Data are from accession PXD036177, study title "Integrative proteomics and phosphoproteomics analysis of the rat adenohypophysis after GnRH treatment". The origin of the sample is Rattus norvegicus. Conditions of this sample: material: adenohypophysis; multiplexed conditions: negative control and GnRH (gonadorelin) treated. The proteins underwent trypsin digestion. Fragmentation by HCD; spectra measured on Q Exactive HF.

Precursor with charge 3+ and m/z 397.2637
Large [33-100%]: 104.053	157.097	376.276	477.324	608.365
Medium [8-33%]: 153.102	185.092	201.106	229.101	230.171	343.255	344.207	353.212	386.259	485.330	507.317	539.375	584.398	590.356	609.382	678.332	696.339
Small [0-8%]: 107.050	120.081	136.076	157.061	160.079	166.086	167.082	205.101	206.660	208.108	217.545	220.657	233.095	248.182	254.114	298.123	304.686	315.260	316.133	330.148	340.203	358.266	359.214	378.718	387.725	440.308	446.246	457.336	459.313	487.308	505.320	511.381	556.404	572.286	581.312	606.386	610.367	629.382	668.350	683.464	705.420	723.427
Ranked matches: {"(tmt)-GVVVVMK(tmt)": "95%"}
PTMs: a TMT 6/10/11-plex tag on the N-terminus and a TMT 6/10/11-plex tag on K7
Chemical formula: C49[13C]8H102N10[15N]2O12S
Monoisotopic mass: 1188.7670 Da
Precursor mass error: +1.9 ppm
Share of listed intensity explained: 25%
Bond coverage: 5 of 6
Peak identities:
m/z 376.276: y1
m/z 507.317: y2
m/z 606.386: y3
m/z 386.259: b2
m/z 485.330: b3
m/z 584.398: b4
m/z 683.464: b5
m/z 358.266: a2
m/z 457.336: a3
m/z 556.404: a4
m/z 104.053: imm M
m/z 230.171: intact tag